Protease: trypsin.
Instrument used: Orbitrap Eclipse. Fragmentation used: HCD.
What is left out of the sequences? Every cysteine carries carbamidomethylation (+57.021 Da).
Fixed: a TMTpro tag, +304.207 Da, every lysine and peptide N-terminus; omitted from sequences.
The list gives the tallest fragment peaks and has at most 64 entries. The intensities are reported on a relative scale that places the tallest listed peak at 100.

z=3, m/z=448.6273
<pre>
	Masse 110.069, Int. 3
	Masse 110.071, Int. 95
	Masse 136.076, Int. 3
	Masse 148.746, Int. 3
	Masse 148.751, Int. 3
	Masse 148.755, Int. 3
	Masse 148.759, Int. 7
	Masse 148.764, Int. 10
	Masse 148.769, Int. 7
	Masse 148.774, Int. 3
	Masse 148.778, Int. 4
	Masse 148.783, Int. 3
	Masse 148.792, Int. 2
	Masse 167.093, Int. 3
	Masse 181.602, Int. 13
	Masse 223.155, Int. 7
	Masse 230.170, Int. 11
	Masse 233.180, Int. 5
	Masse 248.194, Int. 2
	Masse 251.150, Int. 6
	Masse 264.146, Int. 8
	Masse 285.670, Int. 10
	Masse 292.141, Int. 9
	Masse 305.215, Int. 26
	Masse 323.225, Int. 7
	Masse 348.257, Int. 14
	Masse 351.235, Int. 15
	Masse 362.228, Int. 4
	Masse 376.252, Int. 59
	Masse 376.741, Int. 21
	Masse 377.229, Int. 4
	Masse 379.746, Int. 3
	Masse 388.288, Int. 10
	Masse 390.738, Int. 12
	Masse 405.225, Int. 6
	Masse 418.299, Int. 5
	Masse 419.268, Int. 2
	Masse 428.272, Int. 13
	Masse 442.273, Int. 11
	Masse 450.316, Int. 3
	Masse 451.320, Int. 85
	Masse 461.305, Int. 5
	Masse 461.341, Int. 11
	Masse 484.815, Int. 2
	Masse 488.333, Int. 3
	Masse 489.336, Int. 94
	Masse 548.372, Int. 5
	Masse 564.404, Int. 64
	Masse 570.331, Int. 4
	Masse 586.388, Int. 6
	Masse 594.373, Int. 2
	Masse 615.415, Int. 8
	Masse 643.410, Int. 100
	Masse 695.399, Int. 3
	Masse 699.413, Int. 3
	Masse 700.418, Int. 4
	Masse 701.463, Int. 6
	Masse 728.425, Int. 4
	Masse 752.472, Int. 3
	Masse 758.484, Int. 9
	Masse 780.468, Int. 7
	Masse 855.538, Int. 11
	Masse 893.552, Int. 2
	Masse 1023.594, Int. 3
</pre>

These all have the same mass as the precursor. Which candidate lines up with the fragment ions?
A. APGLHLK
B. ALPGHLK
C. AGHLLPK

Answer: B

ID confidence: 99%
Annotation: 110.07 H immonium; 223.16 internal HL-CO; 251.15 internal HL; 292.14 internal PGH; 305.22 whole tag; 348.26 a1; 351.24 y3^2+; 376.25 b1; 379.75 y4^2+; 390.74 b5^2+; 405.23 internal LPGH; 428.27 y5^2+; 451.32 y1; 461.34 a2; 484.82 y6^2+; 489.34 b2; 564.40 y2; 586.39 b3; 615.42 a4; 643.41 b4; 701.46 y3; 752.47 a5; 758.48 y4; 780.47 b5; 855.54 y5; 893.55 b6